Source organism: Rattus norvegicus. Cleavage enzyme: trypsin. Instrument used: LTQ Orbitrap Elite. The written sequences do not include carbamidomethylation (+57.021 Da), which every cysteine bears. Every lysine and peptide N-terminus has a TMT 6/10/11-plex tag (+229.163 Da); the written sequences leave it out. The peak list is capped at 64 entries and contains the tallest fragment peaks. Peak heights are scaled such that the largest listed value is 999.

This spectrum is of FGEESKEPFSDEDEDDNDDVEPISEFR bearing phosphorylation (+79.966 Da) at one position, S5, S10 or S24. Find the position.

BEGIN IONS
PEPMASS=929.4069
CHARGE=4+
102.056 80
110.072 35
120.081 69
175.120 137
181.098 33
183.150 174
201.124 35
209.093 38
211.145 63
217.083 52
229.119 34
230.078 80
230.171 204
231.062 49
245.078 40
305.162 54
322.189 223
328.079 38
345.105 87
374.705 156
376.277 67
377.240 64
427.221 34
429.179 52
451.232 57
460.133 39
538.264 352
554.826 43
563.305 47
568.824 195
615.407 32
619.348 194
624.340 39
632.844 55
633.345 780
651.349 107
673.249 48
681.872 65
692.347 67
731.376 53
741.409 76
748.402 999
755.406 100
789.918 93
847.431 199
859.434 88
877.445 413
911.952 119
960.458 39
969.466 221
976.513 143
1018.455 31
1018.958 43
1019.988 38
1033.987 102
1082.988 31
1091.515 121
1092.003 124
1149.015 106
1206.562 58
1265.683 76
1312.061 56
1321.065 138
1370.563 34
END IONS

S10, not S5, is consistent with b6²⁺ at 568.824, b9²⁺ at 755.406 and b7 at 1265.683. Localization to S10 is in line with y4 at 538.264, y6 at 748.402 and y7 at 877.445; localization to S24 is not. The residue carrying it is S10: FGEESKEPFS(+79.97)DEDEDDNDDVEPISEFR.

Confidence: 0.99
Annotated peaks: 175.120 y1, 322.189 y2, 451.232 y3, 538.264 y4, 651.349 y5, 748.402 y6, 374.705 y6²⁺, 877.445 y7, 976.513 y8, 1206.562 y10, 377.240 b1, 563.305 b3, 692.347 b4, 568.824 b6²⁺, 1265.683 b7, 633.345 b7²⁺, 681.872 b8²⁺, 755.406 b9²⁺, 1018.455 b13²⁺, 305.162 y2-NH3, 731.376 y6-NH3, 859.434 y7-H2O, 624.340 b7-H2O²⁺, 789.918 b10-H3PO4²⁺, 847.431 b11-H3PO4²⁺, 911.952 b12-H3PO4²⁺, 969.466 b13-H3PO4²⁺, 1033.987 b14-H3PO4²⁺, 1149.015 b16-H3PO4²⁺, 1321.065 b19-H3PO4²⁺, 183.150 int PI-CO, 201.124 int IS, 211.145 int PI, 217.083 int ES, 229.119 int VE, 230.078 int DN, 231.062 int DD, 245.078 int DE, 345.105 int DDN, 427.221 int EPIS, 460.133 int DDND, 102.056 imm E, 120.081 imm F, 230.171 cleaved tag, 1018.958 b13²⁺ M+1